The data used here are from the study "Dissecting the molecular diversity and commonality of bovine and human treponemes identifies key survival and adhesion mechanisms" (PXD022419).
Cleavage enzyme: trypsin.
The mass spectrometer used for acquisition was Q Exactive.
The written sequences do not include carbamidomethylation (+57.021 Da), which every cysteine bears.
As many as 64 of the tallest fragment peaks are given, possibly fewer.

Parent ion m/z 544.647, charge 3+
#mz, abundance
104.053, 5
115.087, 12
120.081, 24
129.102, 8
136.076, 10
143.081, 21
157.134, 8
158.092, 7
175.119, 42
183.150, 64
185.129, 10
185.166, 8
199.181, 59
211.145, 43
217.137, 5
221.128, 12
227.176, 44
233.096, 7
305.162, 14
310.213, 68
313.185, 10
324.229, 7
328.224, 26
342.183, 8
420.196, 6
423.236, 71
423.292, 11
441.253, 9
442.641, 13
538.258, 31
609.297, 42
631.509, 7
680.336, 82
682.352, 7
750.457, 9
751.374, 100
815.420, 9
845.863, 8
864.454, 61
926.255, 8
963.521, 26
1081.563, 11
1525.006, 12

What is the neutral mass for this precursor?
Neutral mass: 1630.919 Da; formula: (m/z − 1.00728) × 3.

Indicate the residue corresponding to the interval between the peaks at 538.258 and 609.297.
That is a gap of 71.039, so it matches alanine (A) (residue mass 71.037).

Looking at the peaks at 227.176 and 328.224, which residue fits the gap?
Measured gap 101.048 versus residue mass 101.048: a match to threonine (T).

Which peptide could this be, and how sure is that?
ILTMPIVLAAADTFR
ID confidence: 0.99

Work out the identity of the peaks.
immonium M = 104.053, internal AA-CO = 115.087, immonium F = 120.081, internal AA = 143.081, internal LA-CO = 157.134, y1-NH3 = 158.092, y1 = 175.119, internal PI-CO = 183.150, internal LA = 185.129, a2 = 199.181, internal PI = 211.145, b2 = 227.176, internal TM = 233.096, y2-NH3 = 305.162, b3-H2O = 310.213, b3 = 328.224, internal MPI = 342.183, y3 = 423.236, b4-H2O = 441.253, y4 = 538.258, y5 = 609.297, y6 = 680.336, b7-H2O = 750.457, y7 = 751.374, y8 = 864.454, y9 = 963.521